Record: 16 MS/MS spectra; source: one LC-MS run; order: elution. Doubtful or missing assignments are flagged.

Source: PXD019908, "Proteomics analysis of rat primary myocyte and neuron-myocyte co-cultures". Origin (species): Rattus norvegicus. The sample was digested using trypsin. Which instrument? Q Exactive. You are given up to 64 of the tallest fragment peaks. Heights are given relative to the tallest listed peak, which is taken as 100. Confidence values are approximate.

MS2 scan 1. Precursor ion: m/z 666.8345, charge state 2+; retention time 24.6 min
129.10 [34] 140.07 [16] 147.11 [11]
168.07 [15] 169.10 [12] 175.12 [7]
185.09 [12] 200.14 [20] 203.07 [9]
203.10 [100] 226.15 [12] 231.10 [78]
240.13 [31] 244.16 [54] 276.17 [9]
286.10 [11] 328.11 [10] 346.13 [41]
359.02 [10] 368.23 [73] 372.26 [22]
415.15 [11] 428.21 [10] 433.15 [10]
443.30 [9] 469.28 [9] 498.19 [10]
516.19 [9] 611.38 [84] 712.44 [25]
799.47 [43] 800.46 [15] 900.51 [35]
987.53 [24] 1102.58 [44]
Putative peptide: TEN[Deamidated]STSTPAAKPK (99%)
Annotated peaks: 129.10 (y1-H2O); 147.11 (y1); 169.10 (internal-PA); 200.14 (internal-AK); 203.07 (internal-N[Deamidated]S); 203.10 (a2); 226.15 (y2-H2O); 231.10 (b2); 240.13 (internal-PAA); 244.16 (y2); 328.11 (b3-H2O); 346.13 (b3); 368.23 (internal-PAAK); 372.26 (y3); 415.15 (b4-H2O); 433.15 (b4); 443.30 (y4); 516.19 (b5-H2O); 611.38 (y6); 712.44 (y7); 799.47 (y8); 900.51 (y9); 987.53 (y10); 1102.58 (y11)

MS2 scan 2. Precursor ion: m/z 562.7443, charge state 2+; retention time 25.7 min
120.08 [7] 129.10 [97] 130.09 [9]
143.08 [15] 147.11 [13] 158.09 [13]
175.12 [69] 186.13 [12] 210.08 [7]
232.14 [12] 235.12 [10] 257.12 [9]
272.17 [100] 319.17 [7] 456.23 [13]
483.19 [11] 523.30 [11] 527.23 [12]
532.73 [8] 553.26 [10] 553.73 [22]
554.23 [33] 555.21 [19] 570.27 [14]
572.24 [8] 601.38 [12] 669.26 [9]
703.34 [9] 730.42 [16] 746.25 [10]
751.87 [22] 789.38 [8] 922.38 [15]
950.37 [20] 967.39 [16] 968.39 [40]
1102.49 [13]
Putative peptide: AANFENHSGR with a sodium ion in place of a proton (+21.982 Da); the site is not settled (90%)
Annotated peaks: 120.08 (immonium F); 143.08 (b2); 158.09 (y1-NH3); 175.12 (y1); 232.14 (y2); 257.12 (b3); 319.17 (y3); 456.23 (y4); 483.19 (y8-NH3²⁺); 527.23 (y9²⁺); 553.26 (y5-NH3); 553.73 (precursor-H2O²⁺); 554.23 (precursor-NH3²⁺); 555.21 (b5); 570.27 (y5); 669.26 (b6); 950.37 (b9)

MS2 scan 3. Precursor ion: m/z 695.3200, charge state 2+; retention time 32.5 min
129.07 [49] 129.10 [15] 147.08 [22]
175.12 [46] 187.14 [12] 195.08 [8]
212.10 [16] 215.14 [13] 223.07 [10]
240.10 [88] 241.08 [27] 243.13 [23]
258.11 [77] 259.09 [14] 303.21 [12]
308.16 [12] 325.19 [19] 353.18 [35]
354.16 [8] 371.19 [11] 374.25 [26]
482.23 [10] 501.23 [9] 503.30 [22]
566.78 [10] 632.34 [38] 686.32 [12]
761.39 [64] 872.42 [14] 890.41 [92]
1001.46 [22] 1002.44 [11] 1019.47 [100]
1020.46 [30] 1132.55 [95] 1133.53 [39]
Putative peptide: EQLEEEEEAKR (90%)
Annotated peaks: 175.12 (y1); 240.10 (b2-H2O); 241.08 (b2-NH3); 258.11 (b2); 303.21 (y2); 308.16 (y5-NH3²⁺); 353.18 (b3-H2O); 354.16 (b3-NH3); 371.19 (b3); 374.25 (y3); 482.23 (b4-H2O); 501.23 (y8-H2O²⁺); 503.30 (y4); 566.78 (y9²⁺); 632.34 (y5); 686.32 (precursor-H2O²⁺); 761.39 (y6); 872.42 (y7-H2O); 890.41 (y7); 1001.46 (y8-H2O); 1002.44 (y8-NH3); 1019.47 (y8); 1132.55 (y9)

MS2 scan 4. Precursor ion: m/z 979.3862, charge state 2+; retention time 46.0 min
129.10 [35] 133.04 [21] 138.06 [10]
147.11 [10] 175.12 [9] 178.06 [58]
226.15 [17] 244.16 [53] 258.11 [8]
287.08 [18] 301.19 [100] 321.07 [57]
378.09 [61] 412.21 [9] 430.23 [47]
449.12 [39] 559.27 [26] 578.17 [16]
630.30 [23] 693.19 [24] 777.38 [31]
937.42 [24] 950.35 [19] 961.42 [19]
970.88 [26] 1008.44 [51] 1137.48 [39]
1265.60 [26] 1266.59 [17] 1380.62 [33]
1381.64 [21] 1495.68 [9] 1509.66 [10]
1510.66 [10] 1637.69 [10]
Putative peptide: C[Carbamidomethyl]C[Carbamidomethyl]AADDKEAC[Carbamidomethyl]FAEEGPK (75%)
Annotated peaks: 129.10 (y1-H2O); 133.04 (a1); 147.11 (y1); 226.15 (y2-H2O); 244.16 (y2); 258.11 (internal-AAD); 301.19 (y3); 321.07 (b2); 412.21 (y4-H2O); 430.23 (y4); 559.27 (y5); 578.17 (b5); 630.30 (y6); 693.19 (b6); 777.38 (y7); 937.42 (y8); 950.35 (b8); 970.88 (precursor-NH3²⁺); 1008.44 (y9); 1137.48 (y10); 1265.60 (y11); 1380.62 (y12); 1637.69 (y15)

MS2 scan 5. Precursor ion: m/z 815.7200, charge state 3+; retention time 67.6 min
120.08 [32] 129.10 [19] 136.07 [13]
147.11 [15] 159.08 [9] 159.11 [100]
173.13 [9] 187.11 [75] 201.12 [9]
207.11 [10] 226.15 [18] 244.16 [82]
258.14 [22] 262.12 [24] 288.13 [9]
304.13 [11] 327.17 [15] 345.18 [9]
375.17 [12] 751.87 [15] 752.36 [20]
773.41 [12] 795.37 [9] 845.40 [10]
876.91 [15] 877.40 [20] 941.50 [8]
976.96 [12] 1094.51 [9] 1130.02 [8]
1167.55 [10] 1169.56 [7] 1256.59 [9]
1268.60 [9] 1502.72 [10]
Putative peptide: SVASFSIYSPHTGHQ[Ammonia-loss]GYQDGVPK (20%); or SVASFSIYSPHTGHQGYQ[Ammonia-loss]DGVPK (15%)
Same sequence; the site is what is uncertain.
Annotated peaks (top candidate): 120.08 (immonium F); 129.10 (y1-H2O); 136.07 (immonium Y); 147.11 (y1); 159.08 (internal-AS); 159.11 (a2); 173.13 (internal-SI-CO); 187.11 (b2); 201.12 (internal-SI); 226.15 (y2-H2O); 244.16 (y2); 258.14 (b3); 327.17 (b4-H2O); 345.18 (b4); 752.36 (y14²⁺); 845.40 (y8-H2O); 877.40 (y16²⁺); 1094.51 (y20²⁺); 1130.02 (y21²⁺)

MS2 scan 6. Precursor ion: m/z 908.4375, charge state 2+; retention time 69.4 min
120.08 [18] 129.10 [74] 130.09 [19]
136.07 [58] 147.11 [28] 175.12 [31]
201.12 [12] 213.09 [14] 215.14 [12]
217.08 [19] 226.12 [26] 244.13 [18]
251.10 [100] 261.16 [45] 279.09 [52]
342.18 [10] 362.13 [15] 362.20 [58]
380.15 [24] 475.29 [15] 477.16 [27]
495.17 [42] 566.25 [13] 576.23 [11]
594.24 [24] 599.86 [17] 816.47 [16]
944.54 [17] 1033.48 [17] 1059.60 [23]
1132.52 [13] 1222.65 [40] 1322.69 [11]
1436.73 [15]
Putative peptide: N[Deamidated]YTDVYDKNNLLTNK (98%)
Annotated peaks: 129.10 (y1-H2O); 130.09 (y1-NH3); 136.07 (immonium Y); 147.11 (y1); 215.14 (internal-LT); 217.08 (internal-TD); 244.13 (y2-NH3); 251.10 (a2); 261.16 (y2); 279.09 (b2); 342.18 (internal-NNL); 362.13 (b3-H2O); 362.20 (y3); 380.15 (b3); 475.29 (y4); 477.16 (b4-H2O); 495.17 (b4); 566.25 (a5); 576.23 (b5-H2O); 594.24 (b5); 816.47 (y7); 944.54 (y8); 1059.60 (y9); 1222.65 (y10); 1436.73 (y12)

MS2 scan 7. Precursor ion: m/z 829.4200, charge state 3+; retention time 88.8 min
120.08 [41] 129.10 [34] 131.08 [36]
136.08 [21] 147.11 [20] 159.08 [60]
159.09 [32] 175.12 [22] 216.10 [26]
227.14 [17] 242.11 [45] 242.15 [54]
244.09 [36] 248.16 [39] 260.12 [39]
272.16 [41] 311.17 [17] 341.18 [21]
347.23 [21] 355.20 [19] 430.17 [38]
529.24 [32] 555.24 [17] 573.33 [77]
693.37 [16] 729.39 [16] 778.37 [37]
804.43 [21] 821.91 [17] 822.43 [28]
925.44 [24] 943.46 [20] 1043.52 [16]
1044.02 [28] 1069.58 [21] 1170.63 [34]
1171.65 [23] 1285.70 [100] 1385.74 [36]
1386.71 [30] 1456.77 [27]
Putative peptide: SALQSINEWASQ[Ammonia-loss]TTDGKLPEVTK (35%)
Annotated peaks: 129.10 (y1-H2O); 131.08 (a2); 147.11 (y1); 159.08 (b2); 159.09 (immonium W); 248.16 (y2); 272.16 (b3); 347.23 (y3); 573.33 (y5); 729.39 (y14²⁺); 822.43 (y15²⁺); 1044.02 (y19²⁺); 1069.58 (y10-H2O); 1170.63 (y11-H2O); 1386.71 (y13)

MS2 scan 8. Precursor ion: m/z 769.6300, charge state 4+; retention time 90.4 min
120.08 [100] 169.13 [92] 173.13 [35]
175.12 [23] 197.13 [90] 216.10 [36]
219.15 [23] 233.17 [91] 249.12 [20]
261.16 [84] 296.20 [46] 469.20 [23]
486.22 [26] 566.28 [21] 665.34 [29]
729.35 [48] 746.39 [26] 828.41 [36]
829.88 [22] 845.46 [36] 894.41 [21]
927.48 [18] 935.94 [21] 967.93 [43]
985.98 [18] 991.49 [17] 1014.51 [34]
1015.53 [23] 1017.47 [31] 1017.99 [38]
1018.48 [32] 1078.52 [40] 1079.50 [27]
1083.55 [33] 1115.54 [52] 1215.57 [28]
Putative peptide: IFVGNSQVPVVFENTDLHSYVVM[Oxidation]NHGR via the M+1 peak (95%)
Annotated peaks: 120.08 (immonium F); 169.13 (internal-VP-CO); 175.12 (y1); 197.13 (internal-VP); 216.10 (internal-SQ); 233.17 (a2); 261.16 (b2); 296.20 (internal-VPV); 729.35 (y6); 746.39 (b7); 828.41 (y7); 829.88 (y14²⁺); 845.46 (b8); 894.41 (y15²⁺); 927.48 (y8-CH4SO); 935.94 (y16-CH4SO²⁺); 967.93 (y16²⁺); 991.49 (y8); 1014.51 (y9-CH4SO); 1017.47 (y17²⁺); 1078.52 (y9); 1115.54 (y19²⁺); 1215.57 (y10)

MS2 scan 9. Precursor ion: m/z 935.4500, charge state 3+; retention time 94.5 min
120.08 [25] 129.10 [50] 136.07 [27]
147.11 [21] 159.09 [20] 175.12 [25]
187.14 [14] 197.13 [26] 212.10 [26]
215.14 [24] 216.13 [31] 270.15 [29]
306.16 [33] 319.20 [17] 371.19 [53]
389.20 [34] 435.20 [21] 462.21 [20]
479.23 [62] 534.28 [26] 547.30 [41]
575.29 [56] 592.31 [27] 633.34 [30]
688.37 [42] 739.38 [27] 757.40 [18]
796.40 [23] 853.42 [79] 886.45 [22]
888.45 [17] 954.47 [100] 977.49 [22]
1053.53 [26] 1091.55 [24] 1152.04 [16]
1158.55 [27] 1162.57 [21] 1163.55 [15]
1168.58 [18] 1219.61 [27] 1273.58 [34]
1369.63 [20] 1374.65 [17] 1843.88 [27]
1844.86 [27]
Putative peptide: SSITLGWSKPVYDGGSDVTGYVVEMR via the M+1 peak (99%)
Annotated peaks: 136.07 (immonium Y); 159.09 (immonium W); 175.12 (y1); 187.14 (internal-IT-CO); 197.13 (internal-PV); 215.14 (internal-IT); 216.13 (internal-SK); 270.15 (b3-H2O); 306.16 (y2); 371.19 (b4-H2O); 389.20 (b4); 435.20 (y3); 534.28 (y4); 633.34 (y5); 796.40 (y6); 853.42 (y7); 954.47 (y8); 977.49 (y18-H2O²⁺); 1053.53 (y9); 1168.58 (y10); 1369.63 (y13); 1843.88 (y17)

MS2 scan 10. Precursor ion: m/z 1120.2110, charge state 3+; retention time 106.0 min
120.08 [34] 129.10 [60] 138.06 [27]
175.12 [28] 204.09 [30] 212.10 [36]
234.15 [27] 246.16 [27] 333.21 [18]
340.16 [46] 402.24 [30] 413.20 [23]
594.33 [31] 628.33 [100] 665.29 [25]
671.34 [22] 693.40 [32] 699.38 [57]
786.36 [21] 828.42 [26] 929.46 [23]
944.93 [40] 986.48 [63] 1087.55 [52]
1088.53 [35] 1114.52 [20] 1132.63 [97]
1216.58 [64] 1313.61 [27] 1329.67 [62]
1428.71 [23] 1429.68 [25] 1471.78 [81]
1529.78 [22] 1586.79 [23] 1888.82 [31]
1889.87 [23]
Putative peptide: DAGADKIDWGDNAVASEITVLETGTEAPEGVAR via the M+1 peak (98%)
Annotated peaks: 175.12 (y1); 246.16 (y2); 402.24 (y4); 628.33 (y6); 665.29 (b13²⁺); 671.34 (b7); 699.38 (y7); 786.36 (b8); 828.42 (y8); 929.46 (y9); 986.48 (y10); 1087.55 (y11); 1216.58 (y12); 1329.67 (y13); 1428.71 (y14); 1529.78 (y15)

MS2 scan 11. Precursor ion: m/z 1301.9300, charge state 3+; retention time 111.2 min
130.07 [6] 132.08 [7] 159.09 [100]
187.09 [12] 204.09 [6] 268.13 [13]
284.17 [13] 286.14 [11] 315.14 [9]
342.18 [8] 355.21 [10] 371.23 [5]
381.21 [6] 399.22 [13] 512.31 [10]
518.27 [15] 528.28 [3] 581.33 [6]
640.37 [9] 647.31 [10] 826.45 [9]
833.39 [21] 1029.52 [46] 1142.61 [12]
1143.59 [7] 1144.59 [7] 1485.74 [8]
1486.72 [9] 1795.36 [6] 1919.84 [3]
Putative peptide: GAWPSTLLSVQNVIDC[Carbamidomethyl]GNAGSC[Carbamidomethyl]EGGN[Deamidated]DLPVWEYAHK via the M+1 peak (35%); or GAWPSTLLSVQNVIDC[Carbamidomethyl]GNAGSC[Carbamidomethyl]EGGNDLPVWEYAHK via the M+2 peak (30%); or GAWPSTLLSVQN[Deamidated]VIDC[Carbamidomethyl]GNAGSC[Carbamidomethyl]EGGNDLPVWEYAHK via the M+1 peak (10%); or GAWPSTLLSVQNVIDC[Carbamidomethyl]GN[Deamidated]AGSC[Carbamidomethyl]EGGNDLPVWEYAHK via the M+1 peak (10%)
A deamidated peptide is hard to tell from a heavier isotope of the unmodified one.
Annotated peaks (top candidate): 159.09 (immonium W); 268.13 (internal-PST-H2O); 284.17 (y2); 286.14 (internal-PST); 315.14 (b3); 342.18 (internal-VQN); 355.21 (y3); 399.22 (internal-PSTL); 518.27 (y4); 647.31 (y5); 826.45 (b8); 833.39 (y6); 1029.52 (y8); 1142.61 (y9); 1486.72 (y13); 1919.84 (y17)

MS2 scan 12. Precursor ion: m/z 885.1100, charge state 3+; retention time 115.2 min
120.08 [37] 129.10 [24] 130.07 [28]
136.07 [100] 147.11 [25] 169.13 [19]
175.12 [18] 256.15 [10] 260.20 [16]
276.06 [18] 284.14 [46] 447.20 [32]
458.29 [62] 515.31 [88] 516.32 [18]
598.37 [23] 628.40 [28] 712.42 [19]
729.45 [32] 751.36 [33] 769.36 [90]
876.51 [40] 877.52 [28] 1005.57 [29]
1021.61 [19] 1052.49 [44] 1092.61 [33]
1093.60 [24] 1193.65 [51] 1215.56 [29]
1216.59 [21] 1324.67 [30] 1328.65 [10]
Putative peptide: LGTHC[Carbamidomethyl]TVPWYIMTSEFTLGPTIK via the M+1 peak (99%)
Annotated peaks: 120.08 (immonium F); 129.10 (y1-H2O); 136.07 (immonium Y); 147.11 (y1); 260.20 (y2); 284.14 (internal-PW); 447.20 (internal-PWY); 458.29 (y4); 515.31 (y5); 628.40 (y6); 712.42 (y7-NH3); 729.45 (y7); 751.36 (b7-H2O); 769.36 (b7); 876.51 (y8); 1005.57 (y9); 1052.49 (b9); 1092.61 (y10); 1193.65 (y11); 1215.56 (b10); 1324.67 (y12); 1328.65 (b11)

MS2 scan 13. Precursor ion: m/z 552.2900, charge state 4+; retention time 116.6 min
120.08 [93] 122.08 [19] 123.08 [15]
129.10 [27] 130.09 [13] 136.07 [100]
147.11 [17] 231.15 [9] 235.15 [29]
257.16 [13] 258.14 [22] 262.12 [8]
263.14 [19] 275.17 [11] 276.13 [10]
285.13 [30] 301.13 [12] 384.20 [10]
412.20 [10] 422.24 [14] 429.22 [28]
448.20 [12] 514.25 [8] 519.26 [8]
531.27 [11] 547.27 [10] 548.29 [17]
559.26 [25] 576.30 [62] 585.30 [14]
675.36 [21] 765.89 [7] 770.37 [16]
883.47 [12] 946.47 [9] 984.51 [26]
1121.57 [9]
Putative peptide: KWNFVYVFHTLGQYFQK via the M+1 peak (99%)
Annotated peaks: 120.08 (immonium F); 129.10 (y1-H2O); 130.09 (y1-NH3); 136.07 (immonium Y); 147.11 (y1); 235.15 (internal-VY-CO); 257.16 (y2-H2O); 258.14 (y2-NH3); 262.12 (internal-NF); 263.14 (internal-VY); 275.17 (y2); 276.13 (internal-FQ); 285.13 (internal-FH); 301.13 (internal-WN); 384.20 (internal-VFH); 412.20 (b3-NH3); 422.24 (y3); 429.22 (b3); 448.20 (internal-WNF); 547.27 (internal-WNFV); 559.26 (b4-NH3); 576.30 (b4); 585.30 (y4); 675.36 (b5); 765.89 (y12²⁺); 770.37 (y6); 883.47 (y7); 984.51 (y8); 1121.57 (y9)

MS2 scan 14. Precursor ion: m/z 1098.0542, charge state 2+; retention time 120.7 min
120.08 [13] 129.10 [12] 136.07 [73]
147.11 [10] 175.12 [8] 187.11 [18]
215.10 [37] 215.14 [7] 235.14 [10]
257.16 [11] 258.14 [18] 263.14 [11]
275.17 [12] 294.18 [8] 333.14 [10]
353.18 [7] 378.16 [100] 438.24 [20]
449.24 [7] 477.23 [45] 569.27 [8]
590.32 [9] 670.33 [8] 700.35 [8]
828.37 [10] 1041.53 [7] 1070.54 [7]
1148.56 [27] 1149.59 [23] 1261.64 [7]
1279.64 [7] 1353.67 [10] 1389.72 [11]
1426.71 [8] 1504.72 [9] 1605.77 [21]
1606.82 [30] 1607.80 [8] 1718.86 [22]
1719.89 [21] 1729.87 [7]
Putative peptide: DVYVITDQIPIFVTMYQK, carrying a sodium ion in place of a proton (+21.982 Da) at an undetermined site (90%)
Annotated peaks: 120.08 (immonium F); 129.10 (y1-H2O); 136.07 (immonium Y); 147.11 (y1); 187.11 (a2); 215.10 (b2); 215.14 (internal-IT); 235.14 (internal-VY-CO); 257.16 (y2-H2O); 258.14 (y2-NH3); 263.14 (internal-VY); 275.17 (y2); 378.16 (b3); 438.24 (y3); 477.23 (b4); 569.27 (y4); 590.32 (b5); 670.33 (y5); 828.37 (b7); 1148.56 (b10-H2O); 1261.64 (b11-H2O); 1279.64 (b11); 1426.71 (b12); 1504.72 (y12); 1605.77 (y13); 1718.86 (y14)

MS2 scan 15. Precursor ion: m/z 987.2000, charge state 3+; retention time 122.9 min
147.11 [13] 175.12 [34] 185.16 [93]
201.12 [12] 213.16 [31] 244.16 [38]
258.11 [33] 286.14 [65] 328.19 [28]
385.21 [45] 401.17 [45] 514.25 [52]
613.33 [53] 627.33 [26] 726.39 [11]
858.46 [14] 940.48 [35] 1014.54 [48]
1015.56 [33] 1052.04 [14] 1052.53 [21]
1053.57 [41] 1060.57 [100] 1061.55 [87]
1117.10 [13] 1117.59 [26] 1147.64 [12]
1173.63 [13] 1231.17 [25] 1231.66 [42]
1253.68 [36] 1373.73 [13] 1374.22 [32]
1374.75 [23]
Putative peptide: VIDGLDLLPTMLQGHIIDRPIFYYR via the M+1 peak (90%)
Annotated peaks: 175.12 (y1); 185.16 (a2); 213.16 (b2); 286.14 (internal-IDG); 328.19 (b3); 385.21 (b4); 401.17 (internal-DGLD); 613.33 (b6); 858.46 (y6); 1014.54 (y7); 1052.04 (y17-NH3²⁺); 1060.57 (y17²⁺); 1117.10 (y18²⁺); 1117.59 (y18²⁺ iso1); 1147.64 (b21-NH3²⁺); 1173.63 (y19²⁺); 1231.17 (y20²⁺); 1373.73 (y23²⁺)

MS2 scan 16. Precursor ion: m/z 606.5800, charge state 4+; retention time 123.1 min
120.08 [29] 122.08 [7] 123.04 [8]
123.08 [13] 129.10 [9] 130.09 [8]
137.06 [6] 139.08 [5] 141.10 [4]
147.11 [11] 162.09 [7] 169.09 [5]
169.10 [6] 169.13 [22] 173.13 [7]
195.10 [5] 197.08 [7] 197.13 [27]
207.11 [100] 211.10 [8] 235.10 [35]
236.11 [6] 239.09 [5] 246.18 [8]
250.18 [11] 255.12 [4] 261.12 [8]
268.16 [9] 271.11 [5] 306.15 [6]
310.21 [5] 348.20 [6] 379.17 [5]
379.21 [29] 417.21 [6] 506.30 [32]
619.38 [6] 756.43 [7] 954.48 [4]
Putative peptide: SFAPVLPHLAEEVFQHIPYVK via the M+2 peak (90%)
Annotated peaks: 120.08 (immonium F); 129.10 (y1-H2O); 130.09 (y1-NH3); 141.10 (internal-AP-CO); 147.11 (y1); 169.10 (internal-AP); 169.13 (internal-PV-CO); 197.13 (internal-PV); 207.11 (a2); 235.10 (b2); 246.18 (y2); 261.12 (internal-PY); 268.16 (internal-APV); 306.15 (b3); 310.21 (internal-PVL); 348.20 (internal-LPH); 379.21 (internal-QHI); 506.30 (y4); 619.38 (y5); 756.43 (y6)